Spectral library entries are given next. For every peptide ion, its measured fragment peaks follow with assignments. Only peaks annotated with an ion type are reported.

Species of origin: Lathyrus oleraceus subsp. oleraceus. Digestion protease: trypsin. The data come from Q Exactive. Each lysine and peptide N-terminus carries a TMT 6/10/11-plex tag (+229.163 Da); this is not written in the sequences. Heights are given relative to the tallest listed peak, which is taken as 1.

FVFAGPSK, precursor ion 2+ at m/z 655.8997
120.081 <0.23>[F immonium]  230.170 <1.00>[cleaved tag]
349.243 <0.16>[a1]  376.275 <0.17>[y1]
377.238 <0.36>[b1]  463.309 <0.04>[y2]
476.307 <0.26>[b2]  560.360 <0.10>[y3]
595.382 <0.04>[a3]  617.381 <0.18>[y4]
623.373 <0.21>[b3]  670.409 <0.16>[y5-H2O]
688.416 <0.11>[y5]  694.412 <0.13>[b4]
751.436 <0.08>[b5]  835.487 <0.09>[y6]
934.554 <0.06>[y7]  1310.786 <0.21>[prec]
Reliability: 0.99